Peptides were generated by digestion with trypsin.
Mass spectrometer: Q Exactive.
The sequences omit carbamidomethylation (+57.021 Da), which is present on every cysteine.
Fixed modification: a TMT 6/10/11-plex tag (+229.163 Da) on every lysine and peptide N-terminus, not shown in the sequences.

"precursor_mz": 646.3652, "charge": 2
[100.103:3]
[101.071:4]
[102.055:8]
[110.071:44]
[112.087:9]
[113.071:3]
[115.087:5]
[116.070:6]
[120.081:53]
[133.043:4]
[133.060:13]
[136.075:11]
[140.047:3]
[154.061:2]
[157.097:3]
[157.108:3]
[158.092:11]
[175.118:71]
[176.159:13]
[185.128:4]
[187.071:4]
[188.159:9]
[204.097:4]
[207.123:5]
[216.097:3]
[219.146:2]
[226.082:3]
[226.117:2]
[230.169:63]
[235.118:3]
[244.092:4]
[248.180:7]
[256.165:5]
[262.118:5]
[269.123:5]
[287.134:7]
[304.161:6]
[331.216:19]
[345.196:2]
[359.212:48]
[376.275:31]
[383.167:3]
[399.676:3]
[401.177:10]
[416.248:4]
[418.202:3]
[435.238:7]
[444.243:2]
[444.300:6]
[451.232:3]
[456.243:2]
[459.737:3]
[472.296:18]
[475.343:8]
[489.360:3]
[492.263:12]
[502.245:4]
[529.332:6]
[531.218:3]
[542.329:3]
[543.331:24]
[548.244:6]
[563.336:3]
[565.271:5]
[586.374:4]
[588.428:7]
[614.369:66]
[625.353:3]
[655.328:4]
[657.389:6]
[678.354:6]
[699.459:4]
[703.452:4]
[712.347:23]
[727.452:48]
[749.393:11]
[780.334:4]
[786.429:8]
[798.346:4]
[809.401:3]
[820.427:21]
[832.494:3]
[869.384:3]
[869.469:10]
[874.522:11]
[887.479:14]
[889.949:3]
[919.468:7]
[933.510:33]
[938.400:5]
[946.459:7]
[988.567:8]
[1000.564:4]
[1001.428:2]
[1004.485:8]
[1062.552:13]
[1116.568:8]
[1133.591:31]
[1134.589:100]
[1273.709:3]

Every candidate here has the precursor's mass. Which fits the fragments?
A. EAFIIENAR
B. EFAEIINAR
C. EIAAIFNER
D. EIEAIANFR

Option C: EIAAIFNER.

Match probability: 99%
Annotation: [(102.06, "immonium E"), (112.09, "immonium R-NH3"), (120.08, "immonium F"), (157.11, "y1-H2O+"), (158.09, "y1-NH3+"), (175.12, "y1+"), (185.13, "int IA"), (216.10, "int NE-CO"), (226.08, "int NE-H2O"), (230.17, "cleaved tag"), (244.09, "int NE"), (256.17, "int IAA"), (262.12, "int FN"), (287.13, "y2-NH3+"), (304.16, "y2+"), (331.22, "a1+"), (359.21, "b1+"), (401.18, "y3-NH3+"), (418.20, "y3+"), (444.30, "a2+"), (472.30, "b2+"), (543.33, "b3+"), (548.24, "y4-NH3+"), (565.27, "y4+"), (586.37, "a4+"), (614.37, "b4+"), (678.35, "y5+"), (699.46, "a5+"), (727.45, "b5+"), (749.39, "y6+"), (820.43, "y7+"), (874.52, "b6+"), (933.51, "y8+"), (988.57, "b7+")]